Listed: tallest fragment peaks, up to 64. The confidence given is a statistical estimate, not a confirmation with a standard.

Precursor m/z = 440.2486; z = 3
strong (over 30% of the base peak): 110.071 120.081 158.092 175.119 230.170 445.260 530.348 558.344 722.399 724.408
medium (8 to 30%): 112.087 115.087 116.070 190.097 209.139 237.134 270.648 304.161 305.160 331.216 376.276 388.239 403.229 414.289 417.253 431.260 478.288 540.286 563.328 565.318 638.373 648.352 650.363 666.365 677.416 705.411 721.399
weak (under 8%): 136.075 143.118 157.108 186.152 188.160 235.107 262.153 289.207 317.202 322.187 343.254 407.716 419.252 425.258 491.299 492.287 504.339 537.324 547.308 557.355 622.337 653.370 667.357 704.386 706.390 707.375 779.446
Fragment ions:
175.119: y1
304.161: y2
403.229: y3
540.286: y4
270.648: y4^2
653.370: y5
331.216: b1
478.288: b2
565.318: b3
666.365: b4
779.446: b5
157.108: y1-18
158.092: y1-17
547.308: b3-18
648.352: b4-18
537.324: a3
638.373: a4
209.139: internal HV-28
235.107: internal FS
237.134: internal HV
110.071: immonium H
112.087: immonium R-17
120.081: immonium F
230.170: intact tag
Call: (+229.16)-TFSTLHVER (99%)
Mods: a TMT 6/10/11-plex tag on the N-terminus
Precursor error: -0.3 ppm
Share of listed intensity explained: 49%
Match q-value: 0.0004
From protein: Dolichyl-phosphate beta-glucosyltransferase (ALG5, A0A8V0XKY7)
Measured neutral mass: 1317.724 Da

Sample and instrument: Sample species: Gallus gallus. The sample was digested using trypsin. Which instrument and fragmentation? Q Exactive Plus and HCD.